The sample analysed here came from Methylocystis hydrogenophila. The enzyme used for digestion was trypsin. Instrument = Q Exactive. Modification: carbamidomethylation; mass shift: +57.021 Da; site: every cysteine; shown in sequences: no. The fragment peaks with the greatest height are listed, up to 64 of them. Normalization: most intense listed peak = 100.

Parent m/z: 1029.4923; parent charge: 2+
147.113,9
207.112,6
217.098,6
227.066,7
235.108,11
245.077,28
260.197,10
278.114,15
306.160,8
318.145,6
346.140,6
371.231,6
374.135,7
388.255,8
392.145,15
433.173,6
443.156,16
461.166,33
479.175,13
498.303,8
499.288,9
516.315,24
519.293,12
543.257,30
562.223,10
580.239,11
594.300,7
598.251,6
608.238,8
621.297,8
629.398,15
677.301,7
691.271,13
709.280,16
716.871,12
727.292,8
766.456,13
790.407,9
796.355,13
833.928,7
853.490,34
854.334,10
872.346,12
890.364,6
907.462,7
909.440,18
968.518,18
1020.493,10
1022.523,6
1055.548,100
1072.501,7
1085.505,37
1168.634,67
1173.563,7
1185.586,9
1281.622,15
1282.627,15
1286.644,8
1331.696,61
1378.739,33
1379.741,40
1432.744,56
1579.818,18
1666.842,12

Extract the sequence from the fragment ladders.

From precursor m/z 1029.4923 and charge 2+, the neutral mass comes to 2056.970 Da.

y ladder as read from the C-terminus, with water plus a proton (19.018) as the base:
y1 147.113: +128.095 = K
y2 260.197: +113.084 = L/I
y3 388.255: +128.058 = Q
y4 516.315: +128.060 = Q
y5 629.398: +113.083 = L/I
y6 766.456: +137.058 = H
y7 853.490: +87.034 = S
y8 968.518: +115.028 = D
y9 1055.548: +87.030 = S
y10 1168.634: +113.086 = L/I
y11 1331.696: +163.062 = Y
y12 1432.744: +101.048 = T
y13 1579.818: +147.074 = F
y14 1666.842: +87.024 = S
The gap from the last y ion to the whole peptide (MH+) is 391.14, which corresponds to unidentified residues

From the N-terminus, the b series, with one proton (1.007) as its origin:
b2 245.077: +244.070 = a gap (could be D + E, or M(+15.99) + P, in either order)
b3 392.145: +147.068 = F
b4 479.175: +87.030 = S
b6 727.292: +248.117 = a gap (could be F + T, in either order)
b7 890.364: +163.072 = Y

Combined: <244.070>FSFTYLSDSHLQQLK. These steps give only the mass of each gap. I and L are not distinguished.

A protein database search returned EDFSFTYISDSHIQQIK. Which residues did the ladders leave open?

Gap 244.070 -> ED (244.070)
Peptide mass: 2056.974 Da (calculated).

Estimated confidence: high, 99%
Assigned peaks: y1+ = 147.113; y2+ = 260.197; y3+ = 388.255; y4+ = 516.315; y5+ = 629.398; y6+ = 766.456; y7+ = 853.490; y8+ = 968.518; y9+ = 1055.548; y10+ = 1168.634; y11+ = 1331.696; y12+ = 1432.744; y12++ = 716.871; y13+ = 1579.818; y13++ = 790.407; y14+ = 1666.842; y14++ = 833.928; y15++ = 907.462; b2+ = 245.077; b3+ = 392.145; b4+ = 479.175; b6+ = 727.292; b7+ = 890.364; y3-NH3+ = 371.231; y4-H2O+ = 498.303; y4-NH3+ = 499.288; b2-H2O+ = 227.066; b3-H2O+ = 374.135; b4-H2O+ = 461.166; b5-H2O+ = 608.238; b6-H2O+ = 709.280; b7-H2O+ = 872.346; prec-H2O++ = 1020.493; int FS-CO = 207.112; int FS-H2O = 217.098; int FS = 235.108